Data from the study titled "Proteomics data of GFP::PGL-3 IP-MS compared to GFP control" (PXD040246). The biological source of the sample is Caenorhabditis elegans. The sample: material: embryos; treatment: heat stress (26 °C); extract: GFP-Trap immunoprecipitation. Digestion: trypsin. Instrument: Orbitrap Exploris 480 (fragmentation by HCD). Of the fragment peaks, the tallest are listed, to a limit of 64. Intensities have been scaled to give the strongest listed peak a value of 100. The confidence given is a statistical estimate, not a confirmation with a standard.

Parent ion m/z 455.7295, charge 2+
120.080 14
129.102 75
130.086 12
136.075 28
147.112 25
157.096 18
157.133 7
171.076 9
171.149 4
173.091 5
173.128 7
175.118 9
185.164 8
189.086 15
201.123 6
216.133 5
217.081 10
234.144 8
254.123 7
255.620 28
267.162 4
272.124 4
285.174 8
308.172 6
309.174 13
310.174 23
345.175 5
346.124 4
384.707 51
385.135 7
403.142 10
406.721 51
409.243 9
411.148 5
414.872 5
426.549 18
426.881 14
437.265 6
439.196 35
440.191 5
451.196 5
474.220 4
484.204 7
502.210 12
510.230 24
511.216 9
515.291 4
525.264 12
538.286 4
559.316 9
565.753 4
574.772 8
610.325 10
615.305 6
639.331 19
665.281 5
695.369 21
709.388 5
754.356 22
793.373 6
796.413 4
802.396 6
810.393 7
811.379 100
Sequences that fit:
#1 VGDTEVYK (0.99)
Formula: C40H63N9O15; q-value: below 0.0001; Protein: Probable mitochondrial import inner membrane translocase subunit tin-44 (tin-44, O02161); Taxon: Caenorhabditis elegans
What each peak is:
811.379: y7
129.102: a2
136.075: Y immonium
147.112: y1
310.174: y2
754.356: y6
639.331: y5
157.096: b2
189.086: internal DT-CO
502.210: b5
130.086: y1-NH3
403.142: internal GDTE
217.081: internal DT
409.243: y3
484.204: b5-H2O
793.373: y7-H2O
538.286: y4
272.124: b3
474.220: a5
346.124: internal DTE